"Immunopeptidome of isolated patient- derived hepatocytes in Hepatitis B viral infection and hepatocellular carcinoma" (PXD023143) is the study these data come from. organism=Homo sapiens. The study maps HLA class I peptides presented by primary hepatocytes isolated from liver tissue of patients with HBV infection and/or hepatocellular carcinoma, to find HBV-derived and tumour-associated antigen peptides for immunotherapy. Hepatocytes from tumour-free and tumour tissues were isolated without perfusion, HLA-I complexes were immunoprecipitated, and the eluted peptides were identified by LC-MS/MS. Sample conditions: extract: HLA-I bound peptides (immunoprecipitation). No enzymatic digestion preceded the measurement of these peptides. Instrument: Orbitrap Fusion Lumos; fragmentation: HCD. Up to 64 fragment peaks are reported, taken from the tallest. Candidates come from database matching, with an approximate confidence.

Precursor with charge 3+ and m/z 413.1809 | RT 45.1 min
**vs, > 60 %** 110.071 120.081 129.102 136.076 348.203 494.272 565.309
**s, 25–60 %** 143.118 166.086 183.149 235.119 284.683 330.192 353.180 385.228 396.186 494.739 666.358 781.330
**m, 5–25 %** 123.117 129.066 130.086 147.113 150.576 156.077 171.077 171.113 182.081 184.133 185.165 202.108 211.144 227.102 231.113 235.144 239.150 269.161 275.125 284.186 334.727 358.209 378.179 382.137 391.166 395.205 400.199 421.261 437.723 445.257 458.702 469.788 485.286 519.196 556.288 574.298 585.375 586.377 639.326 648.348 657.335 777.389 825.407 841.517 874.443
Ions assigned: 166.086 = y1, 400.199 = b3, 781.330 = b6, 391.166 = b6++, 235.144 = a2, 382.137 = HED internal, 519.196 = HHED internal, 110.071 = imm. H, 120.081 = imm. F, 136.076 = imm. Y
Hits:
* YVHHEDYQF (highly likely)
Calculated mass: 1236.5200 Da
Intensity explained: 25%
Backbone bonds with an ion: 3 of 8
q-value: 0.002
Organism: Homo sapiens